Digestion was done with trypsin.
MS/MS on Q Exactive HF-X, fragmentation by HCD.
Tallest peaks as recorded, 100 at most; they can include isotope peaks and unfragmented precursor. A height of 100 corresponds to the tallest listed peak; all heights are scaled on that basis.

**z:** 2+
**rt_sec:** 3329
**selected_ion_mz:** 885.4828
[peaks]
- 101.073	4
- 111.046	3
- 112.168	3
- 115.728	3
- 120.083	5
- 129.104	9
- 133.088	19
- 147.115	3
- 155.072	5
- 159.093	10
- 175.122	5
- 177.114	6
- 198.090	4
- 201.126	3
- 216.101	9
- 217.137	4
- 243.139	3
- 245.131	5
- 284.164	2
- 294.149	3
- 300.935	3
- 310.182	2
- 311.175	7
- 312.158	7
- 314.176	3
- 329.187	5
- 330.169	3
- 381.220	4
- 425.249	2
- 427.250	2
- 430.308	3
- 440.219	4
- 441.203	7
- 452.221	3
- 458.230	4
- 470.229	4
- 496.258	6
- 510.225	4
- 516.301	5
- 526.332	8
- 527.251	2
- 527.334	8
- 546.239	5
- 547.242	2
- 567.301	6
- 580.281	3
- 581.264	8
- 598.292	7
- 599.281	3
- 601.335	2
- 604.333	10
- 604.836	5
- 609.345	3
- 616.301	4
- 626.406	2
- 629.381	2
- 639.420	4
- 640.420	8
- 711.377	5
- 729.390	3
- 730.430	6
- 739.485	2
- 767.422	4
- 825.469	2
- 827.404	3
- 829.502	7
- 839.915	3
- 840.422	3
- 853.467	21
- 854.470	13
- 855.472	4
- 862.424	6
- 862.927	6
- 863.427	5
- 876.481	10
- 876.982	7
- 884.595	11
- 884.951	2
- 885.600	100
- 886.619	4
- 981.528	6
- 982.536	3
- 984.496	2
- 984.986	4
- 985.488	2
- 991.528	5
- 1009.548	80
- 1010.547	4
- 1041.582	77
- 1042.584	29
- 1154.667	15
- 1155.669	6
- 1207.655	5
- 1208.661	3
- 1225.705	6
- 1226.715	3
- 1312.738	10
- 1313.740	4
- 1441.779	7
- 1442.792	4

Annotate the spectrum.
  101.073 a1
  175.122 y1
  198.090 b2-H2O
  216.101 b2
  311.175 b3-H2O
  312.158 b3-NH3
  329.187 b3
  330.169 int SIE
  440.219 b4-H2O
  441.203 b4-NH3
  458.230 b4
  516.301 y4
  527.251 b5-H2O
  598.292 b6-H2O
  616.301 b6
  629.381 y5
  711.377 b7-H2O
  729.390 b7
  730.430 y6
  829.502 y7
  876.481 precursor-H2O^2
  876.982 precursor-H2O^2 isotope
  1041.582 y9
  1042.584 y9 isotope
  1154.667 y10
  1155.669 y10 isotope
  1225.705 y11
  1226.715 y11 isotope
  1312.738 y12
  1313.740 y12 isotope
  1441.779 y13
  1442.792 y13 isotope

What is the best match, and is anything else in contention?
QSIESALPDVTINLNR, probability 99%

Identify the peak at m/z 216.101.
The annotation at m/z 216.101 is b2, which stands for the first 2 residues (QS), charge 1+.

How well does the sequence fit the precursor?
m/z calculated: 885.4732. Resulting error: +10.8 ppm.